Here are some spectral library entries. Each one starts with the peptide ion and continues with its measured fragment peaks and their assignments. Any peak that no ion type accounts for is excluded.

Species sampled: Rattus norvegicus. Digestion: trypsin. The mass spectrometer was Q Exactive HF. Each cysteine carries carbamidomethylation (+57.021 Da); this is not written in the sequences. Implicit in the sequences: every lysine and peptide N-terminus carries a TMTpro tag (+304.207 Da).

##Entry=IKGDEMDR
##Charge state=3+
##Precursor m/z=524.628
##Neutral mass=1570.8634
       m/z     RA [%]      label
--------------------------------
   112.087          4 R-17 immonium
   158.092          6      y1-17
   175.119         57         y1
   273.119          5      y2-17
   305.214         15 intact tag
   390.303          4         a1
   418.298          9         b1
   421.186         11         y3
   550.229         42         y4
   665.255          3         y5
   699.381         10       b7^2
   722.277          9         y6
   850.600          4         b2
  1022.648         19         b4
  1123.695          4         a5
  1151.691         18         b5
  1154.579          8         y7
  1571.869        100     parent
Certainty: 99%

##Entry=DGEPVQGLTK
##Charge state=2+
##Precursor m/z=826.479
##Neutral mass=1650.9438
       m/z     RA [%]      label
--------------------------------
   305.214          6 intact tag
   325.187          2   int(PVQ)
   382.208          1  int(PVQG)
   420.241         15         b1
   451.320         15         y1
   477.263          4         b2
   552.367         16         y2
   578.309         10         a3
   606.305         37         b3
   665.451          5         y3
   703.358          5         b4
   722.473         21         y4
   774.433          6         a5
   802.426         16         b5
   817.476          4 parent-18^2
   832.521          2      y5-18
   833.505          6      y5-17
   850.531         12         y5
   902.490          3         a6
   912.469          1      b6-18
   930.484         15         b6
   949.601          2         y6
   987.506          8         b7
  1028.641          1      y7-18
  1029.630          1      y7-17
  1046.652         35         y7
  1100.591         10         b8
  1175.697          1         y8
  1183.629          2      b9-18
  1201.637          5         b9
  1232.717         13         y9
  1651.951        100     parent
Certainty: 99%

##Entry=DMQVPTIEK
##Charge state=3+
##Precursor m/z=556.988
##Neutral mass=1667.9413
       m/z     RA [%]      label
--------------------------------
   169.133          1 int(VP-28)
   171.113         13 int(PT-28)
   181.097         12 int(PT-18)
   187.144          7 int(TI-28)
   197.128          3    int(VP)
   199.108         13    int(PT)
   215.139          4    int(TI)
   243.134          1    int(IE)
   294.181          4 int(PTI-18)
   305.214          5 intact tag
   312.192          2   int(PTI)
   420.241         25         b1
   441.234          2  int(PTIE)
   451.320         29         y1
   523.287          4         a2
   551.281         29         b2
   562.352          8      y2-18
   580.362         45         y2
   651.345         17         a3
   679.340        100         b3
   693.446         23         y3
   750.414         13         a4
   761.383          1      b4-17
   776.483          2      y4-18
   778.408         38         b4
   794.494         17         y4
   873.537          4      y5-18
   891.546         29         y5
   958.497          5      b6-18
   976.509          2         b6
Certainty: 99%

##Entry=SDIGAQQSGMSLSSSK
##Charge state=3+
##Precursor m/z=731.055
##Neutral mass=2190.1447
       m/z     RA [%]      label
--------------------------------
   173.128          6 int(SL-28)
   198.087          5 int(QS-18)
   200.103          5    int(AQ)
   201.123          4    int(SL)
   216.098          3    int(QS)
   257.125         11    int(QQ)
   258.091          3 int(SGM-18)
   276.101          3   int(SGM)
   305.214          5 intact tag
   392.246          3         b1
   451.320         22         y1
   507.273         26         b2
   538.352         30         y2
   592.363          2         a3
   607.374          2      y3-18
   620.358         32         b3
   625.384         37         y3
   677.379         73         b4
   694.406          6      y4-18
   712.416         70         y4
   720.422         11         a5
   748.416        100         b5
   825.500         17         y5
   848.479          7         a6
   876.474         69         b6
   894.519          3      y6-18
   912.532         20         y6
   976.539          3         a7
   986.519          4      b7-18
  1004.533         30         b7
  1043.572          4         y7
  1073.553         16      b8-18
  1091.565         14         b8
  1100.595          5         y8
  1130.576         17      b9-18
  1148.587         15         b9
  1187.626          5         y9
  1279.630          4        b10
  1348.648          6     b11-18
  1366.661          2        b11
Certainty: 99%